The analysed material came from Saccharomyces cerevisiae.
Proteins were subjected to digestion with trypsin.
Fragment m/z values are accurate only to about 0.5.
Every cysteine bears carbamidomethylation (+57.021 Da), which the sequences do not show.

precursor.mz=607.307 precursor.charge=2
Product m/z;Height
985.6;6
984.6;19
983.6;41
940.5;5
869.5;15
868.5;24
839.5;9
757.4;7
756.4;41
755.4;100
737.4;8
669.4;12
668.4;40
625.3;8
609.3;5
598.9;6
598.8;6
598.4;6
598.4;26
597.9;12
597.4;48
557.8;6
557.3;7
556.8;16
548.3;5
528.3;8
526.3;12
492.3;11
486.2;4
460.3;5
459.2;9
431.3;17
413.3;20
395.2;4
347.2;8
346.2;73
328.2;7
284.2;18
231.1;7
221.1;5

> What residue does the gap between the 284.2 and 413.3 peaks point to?
Gap of 129.1 observed, consistent with residue mass 129.0 for glutamate (E).

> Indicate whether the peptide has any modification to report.
None to report.

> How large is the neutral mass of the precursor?
1212.599 Da, obtained as 2 × (m/z − 1.00728).

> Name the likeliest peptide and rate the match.
1. TEDLSAALEHK	near certain, 99%

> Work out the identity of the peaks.
755.4 [y7] | 346.2 [b3] | 597.4 [y5] | 756.4 [y7 M+1] | 983.6 [y9] | 668.4 [y6] | 868.5 [y8] | 413.3 [y3] | 984.6 [y9 M+1] | 284.2 [y2] | 431.3 [a4] | 556.8 [y10²⁺] | 869.5 [y8 M+1] | 526.3 [y4] | 669.4 [y6 M+1] | 492.3 [y9²⁺] | 459.2 [b4] | 528.3 [b5-H2O] | 737.4 [y7-H2O] | 231.1 [b2] | 328.2 [b3-H2O] | 395.2 [y3-H2O]

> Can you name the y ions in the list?
y2, y3, y4, y5, y6, y7, y8, y9 and y10.

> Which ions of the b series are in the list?
b2, b3 and b4.

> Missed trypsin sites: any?
Missed cleavages: none.